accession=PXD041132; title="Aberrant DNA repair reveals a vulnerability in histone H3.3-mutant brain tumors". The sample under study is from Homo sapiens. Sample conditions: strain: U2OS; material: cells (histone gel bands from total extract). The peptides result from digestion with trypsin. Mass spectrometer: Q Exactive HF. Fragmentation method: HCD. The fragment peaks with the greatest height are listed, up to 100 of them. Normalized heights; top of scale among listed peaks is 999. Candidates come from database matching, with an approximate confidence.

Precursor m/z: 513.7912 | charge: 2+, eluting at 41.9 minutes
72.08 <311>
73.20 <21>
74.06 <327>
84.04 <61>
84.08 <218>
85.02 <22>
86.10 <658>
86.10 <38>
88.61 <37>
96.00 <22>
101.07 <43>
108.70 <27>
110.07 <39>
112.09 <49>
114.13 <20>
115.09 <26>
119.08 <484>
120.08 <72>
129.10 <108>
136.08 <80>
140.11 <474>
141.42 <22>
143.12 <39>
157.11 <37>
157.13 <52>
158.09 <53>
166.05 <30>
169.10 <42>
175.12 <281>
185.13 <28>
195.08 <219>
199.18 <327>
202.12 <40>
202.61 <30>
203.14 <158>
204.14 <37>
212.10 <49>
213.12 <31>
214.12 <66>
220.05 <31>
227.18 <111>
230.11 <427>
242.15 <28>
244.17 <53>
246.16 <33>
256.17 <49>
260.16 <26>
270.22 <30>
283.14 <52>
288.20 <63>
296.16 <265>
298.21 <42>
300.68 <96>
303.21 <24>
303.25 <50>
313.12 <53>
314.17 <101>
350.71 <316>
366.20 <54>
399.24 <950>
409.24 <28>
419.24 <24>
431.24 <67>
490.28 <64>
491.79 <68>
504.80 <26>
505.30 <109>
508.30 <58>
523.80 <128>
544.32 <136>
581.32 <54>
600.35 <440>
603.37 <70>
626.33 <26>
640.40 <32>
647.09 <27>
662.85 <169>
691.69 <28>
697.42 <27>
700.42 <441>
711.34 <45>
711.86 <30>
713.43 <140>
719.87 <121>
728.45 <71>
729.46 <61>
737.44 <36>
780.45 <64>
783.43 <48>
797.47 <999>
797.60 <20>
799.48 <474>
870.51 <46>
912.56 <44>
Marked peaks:
175.12	y1 +R
490.28	y3 +MK(+56.03)
603.37	y4 +L
700.42	y5 +P
350.71	y5^2
797.47	y6 +P
399.24	y6^2
230.11	b2 +TQ
157.11	y1-18
158.09	y1-17
780.45	y6-17
212.10	b2-18
74.06	a1
202.12	a2
84.04	immonium Q-17
86.10	immonium L/I
101.07	immonium Q
112.09	immonium R-17
Putative IDs:
  TQPPLMK(+56.03)R, low, 55%
Precursor neutral mass: 1025.568 Da